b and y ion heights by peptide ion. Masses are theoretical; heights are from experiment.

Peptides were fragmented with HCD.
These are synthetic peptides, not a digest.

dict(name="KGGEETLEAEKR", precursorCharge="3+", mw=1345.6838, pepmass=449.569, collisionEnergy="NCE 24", mz=[152.111, 175.119, 252.150, 301.643, 303.214, 316.672, 372.188, 373.214, 422.706, 423.738, 432.257, 488.259, 501.230, 503.294, 581.291, 602.278, 609.802, 632.336, 715.362, 745.420, 844.405, 846.468, 1044.484], height=[8, 8, 23, 4, 15, 15, 4, 12, 2, 10, 17, 6, 12, 56, 12, 48, 100, 62, 21, 10, 8, 4, 4], label=["y2++", "y1", "y4++", "b6++", "y2", "y5++", "b4", "y6++", "b8++", "y7++", "y3", "y8++", "b5", "y4", "y10++", "b6", "y11++", "y5", "b7", "y6", "b8", "y7", "b10"])

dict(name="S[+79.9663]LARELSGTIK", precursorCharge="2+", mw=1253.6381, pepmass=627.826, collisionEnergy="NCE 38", mz=[147.113, 260.197, 361.245, 418.266, 505.298, 544.327, 747.425, 894.408, 995.456], height=[100, 35, 5, 4, 6, 15, 5, 6, 6], label=["y1", "y2", "y3", "y4", "y5", "y10++", "y7", "b8", "b9"])

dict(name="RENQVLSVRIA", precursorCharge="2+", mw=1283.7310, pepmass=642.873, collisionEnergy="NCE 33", mz=[203.139, 286.151, 314.164, 359.240, 370.706, 400.194, 414.222, 458.309, 541.807, 545.341, 598.349, 627.321, 658.425, 740.405, 757.493, 827.437, 885.552, 926.505, 999.595, 1128.637], height=[10, 7, 5, 4, 3, 4, 5, 4, 100, 8, 16, 16, 11, 20, 7, 13, 4, 9, 9, 9], label=["y2", "b2", "b5++", "y3", "b6++", "b3", "b7++", "y4", "b9++", "y5", "b10++", "b5", "y6", "b6", "y7", "b7", "y8", "b8", "y9", "y10"])

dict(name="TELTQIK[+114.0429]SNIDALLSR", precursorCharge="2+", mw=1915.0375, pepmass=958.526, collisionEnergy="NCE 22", mz=[175.119, 231.098, 262.151, 344.182, 375.235, 445.229, 488.319, 559.356, 573.288, 674.383, 686.372, 736.415, 786.939, 843.481, 901.510, 928.510, 988.542, 1015.542, 1230.680, 1242.669, 1343.764, 1357.696, 1471.823, 1541.817, 1654.901], height=[13, 6, 25, 8, 40, 8, 17, 21, 23, 28, 43, 24, 53, 64, 78, 65, 100, 18, 94, 22, 40, 19, 15, 18, 14], label=["y1", "b2", "y2", "b3", "y3", "b4", "y4", "y5", "b5", "y6", "b6", "y12++", "y13++", "y14++", "y8", "b7", "y9", "b8", "y10", "b10", "y11", "b11", "y12", "b13", "b14"])

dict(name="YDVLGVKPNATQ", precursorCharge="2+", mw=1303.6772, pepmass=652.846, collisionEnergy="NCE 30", mz=[147.076, 248.124, 279.098, 378.166, 530.257, 548.271, 647.340, 658.352, 757.420, 814.442, 927.526, 1026.594, 1057.568, 1141.621, 1158.615], height=[100, 16, 64, 44, 49, 8, 6, 27, 7, 61, 27, 9, 6, 7, 9], label=["y1", "y2", "b2", "b3", "y5", "b5", "b6", "y6", "y7", "y8", "y9", "y10", "b10", "y11", "b11"])

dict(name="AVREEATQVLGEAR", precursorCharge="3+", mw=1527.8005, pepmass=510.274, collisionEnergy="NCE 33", mz=[171.113, 175.119, 246.156, 273.156, 293.153, 327.214, 328.672, 375.199, 379.196, 432.220, 443.225, 456.257, 492.759, 545.304, 585.299, 644.373, 656.336, 679.855, 729.389, 757.384, 772.431, 885.442, 984.511], height=[4, 10, 37, 7, 2, 3, 2, 6, 11, 100, 10, 2, 4, 89, 15, 38, 25, 1, 3, 13, 7, 38, 12], label=["b2", "y1", "y2", "y5++", "b5++", "b3", "b6++", "y3", "b7++", "y4", "b8++", "b4", "b9++", "y5", "b5", "y6", "b6", "y12++", "y13++", "b7", "y7", "b8", "b9"])